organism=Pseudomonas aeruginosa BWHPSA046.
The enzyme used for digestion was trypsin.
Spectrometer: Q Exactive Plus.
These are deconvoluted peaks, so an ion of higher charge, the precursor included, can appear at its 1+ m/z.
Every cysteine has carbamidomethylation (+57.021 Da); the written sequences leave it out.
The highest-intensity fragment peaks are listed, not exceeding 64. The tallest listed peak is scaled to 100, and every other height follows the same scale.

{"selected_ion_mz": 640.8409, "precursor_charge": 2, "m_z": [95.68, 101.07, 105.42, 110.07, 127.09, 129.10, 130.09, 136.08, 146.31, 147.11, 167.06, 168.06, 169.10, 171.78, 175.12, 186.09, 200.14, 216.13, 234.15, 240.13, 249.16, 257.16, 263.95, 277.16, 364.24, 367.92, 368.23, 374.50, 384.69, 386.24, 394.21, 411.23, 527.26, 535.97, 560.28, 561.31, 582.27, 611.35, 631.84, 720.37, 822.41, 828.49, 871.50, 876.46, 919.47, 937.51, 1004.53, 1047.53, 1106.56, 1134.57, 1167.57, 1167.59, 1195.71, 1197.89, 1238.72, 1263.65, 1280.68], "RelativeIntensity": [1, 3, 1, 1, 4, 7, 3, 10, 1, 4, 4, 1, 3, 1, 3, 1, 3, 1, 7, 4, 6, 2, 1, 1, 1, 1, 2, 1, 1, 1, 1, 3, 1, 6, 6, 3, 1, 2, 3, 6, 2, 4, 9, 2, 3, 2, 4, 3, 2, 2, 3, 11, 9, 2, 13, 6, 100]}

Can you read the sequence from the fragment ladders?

Precursor m/z 640.8409, charge 2+, neutral mass 1279.667 Da.

Here is the y series, read from the C-terminus and starting from water plus a proton (19.018):
y1 147.11: +128.09 = K
y2 234.15: +87.04 = S
y? 720.37: +486.22 = residues not identified by this step
y? 876.46: +156.09 = R
y? 1004.53: +128.07 = Q
y? 1167.59: +163.06 = Y
The whole peptide (MH+) lies 113.08 above the last y ion, matching L/I

b ladder, read from the N-terminal end, beginning with a proton (1.007):
b2 277.16: +276.15 = a gap consistent with L/I + Y
b4 561.31: +284.15 = a gap consistent with Q + R
b? 919.47: +358.16 = residues not identified by this step
b? 1047.53: +128.06 = Q
b? 1134.57: +87.04 = S
Interval from the last b ion to the full peptide (MH+ less H2O): 128.09 = K

The steps fix LYQR<358.16>QSK, where a mass stands for residues that they leave open. Mass does not tell L from I, so L stands for either.

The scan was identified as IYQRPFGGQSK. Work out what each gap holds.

358.16 = PFGG (calculated 358.164)
Calculated mass 1279.667 Da; observed 1279.667 Da.

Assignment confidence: high
Fragment annotation: imm Q at 101.07, y1-H2O at 129.10, y1-NH3 at 130.09, imm Y at 136.08, y1 at 147.11, y2-H2O at 216.13, y2 at 234.15, a2 at 249.16, b2 at 277.16, b4 at 561.31, p-H2O(2+) at 631.84, y7 at 720.37, y8 at 876.46, b8 at 919.47, y9 at 1004.53, b9 at 1047.53, b10 at 1134.57, y10 at 1167.59, p at 1280.68